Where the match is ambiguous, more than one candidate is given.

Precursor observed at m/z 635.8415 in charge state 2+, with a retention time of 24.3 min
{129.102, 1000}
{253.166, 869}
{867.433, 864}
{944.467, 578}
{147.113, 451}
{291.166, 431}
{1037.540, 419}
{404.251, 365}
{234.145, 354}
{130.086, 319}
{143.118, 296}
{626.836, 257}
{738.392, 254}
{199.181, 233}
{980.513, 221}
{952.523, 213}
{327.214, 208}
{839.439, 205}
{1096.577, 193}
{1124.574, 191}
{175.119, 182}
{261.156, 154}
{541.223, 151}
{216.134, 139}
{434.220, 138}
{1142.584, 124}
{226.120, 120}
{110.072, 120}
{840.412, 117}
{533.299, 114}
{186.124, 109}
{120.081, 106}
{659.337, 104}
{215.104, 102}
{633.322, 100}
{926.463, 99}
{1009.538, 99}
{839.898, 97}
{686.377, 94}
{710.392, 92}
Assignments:
- 147.113: y(1) +K
- 234.145: y(2) +S
- 291.166: y(3) +G
- 404.251: y(4) +L
- 533.299: y(5) +E
- 944.467: y(9)
- 327.214: b(2) +[+57.0215]-IR
- 738.392: b(6)
- 867.433: b(7) +E
- 434.220: b(7)²⁺
- 980.513: b(8) +L
- 1037.540: b(9) +G
- 1124.574: b(10) +S
- 129.102: y(1)-H2O
- 130.086: y(1)-NH3
- 216.134: y(2)-H2O
- 926.463: y(9)-H2O
- 143.118: a(1)
- 710.392: a(6)
- 839.439: a(7)
- 952.523: a(8)
- 1009.538: a(9)
- 1096.577: a(10)
- 626.836: p-H2O²⁺
- 541.223: int. PGQEE
Assignment: [+57.0215]-IRPGQEELGSK [likely, 70%]

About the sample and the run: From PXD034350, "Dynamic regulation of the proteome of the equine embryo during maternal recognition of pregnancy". The sample was taken from Equus caballus. The study examines how the proteome and transcriptome of the equine embryo change during maternal recognition of pregnancy. Embryos were collected by uterine flushing from mares on days 10 to 13 after ovulation, and proteins were compared mainly between small (≤5 mm) and large (≥7 mm) embryos. Experimental condition: material: embryo (conceptus). Proteolysis: trypsin. The measurements used Q Exactive HF as the mass spectrometer and HCD for fragmentation.